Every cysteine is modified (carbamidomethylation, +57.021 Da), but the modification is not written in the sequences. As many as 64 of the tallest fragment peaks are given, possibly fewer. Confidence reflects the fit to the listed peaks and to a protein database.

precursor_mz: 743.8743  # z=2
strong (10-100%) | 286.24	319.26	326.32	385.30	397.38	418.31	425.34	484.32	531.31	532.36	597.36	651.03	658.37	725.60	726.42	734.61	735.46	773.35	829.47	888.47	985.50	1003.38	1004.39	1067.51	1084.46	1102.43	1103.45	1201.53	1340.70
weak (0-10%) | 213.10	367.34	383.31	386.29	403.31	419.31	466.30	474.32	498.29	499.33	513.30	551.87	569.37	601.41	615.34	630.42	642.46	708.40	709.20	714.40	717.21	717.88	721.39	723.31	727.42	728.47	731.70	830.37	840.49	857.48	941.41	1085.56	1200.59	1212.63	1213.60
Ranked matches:
- SVVVVDDDPSAQQK 0.99
PTMs: none; Chemical formula: C62H103N17O25; Calculated monoisotopic mass: 1485.7311 Da; Precursor error: +2.0 ppm; Protein match: Ras-related protein Rab-21 (CGI_10008385, K1PDE3); Precursor neutral mass: 1485.734 Da; Order not fixed by the main ion series: S1-V2, P9-S10
Explained peaks: precursor-18^2 (734.61), y9 (1003.38), y10 (1102.43), y12^2 (651.03), b4 (385.30), y6 (658.37), y11 (1201.53), y8 (888.47), b8 (829.47), y9 M+1 (1004.39), b5 (484.32), b3 (286.24), y7 (773.35), y10 M+1 (1103.45), b11 (1084.46), y9-18 or a10 (985.50), b13 (1340.70), y11^2 (601.41), b7 (714.40), b12 (1212.63), b5-18 (466.30), y3 (403.31), b4-18 (367.34), y10^2 (551.87), y4 (474.32), b12 M+1 (1213.60), b8 M+1 (830.37)

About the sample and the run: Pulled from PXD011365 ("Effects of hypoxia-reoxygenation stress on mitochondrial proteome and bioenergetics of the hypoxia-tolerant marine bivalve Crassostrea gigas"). Derived from Magallana gigas. Sample conditions: material: gill mitochondria; extract: phosphoprotein-enriched mitochondrial proteins. The proteins were cleaved with trypsin. MS2 resolution: low (0.5 m/z tolerance).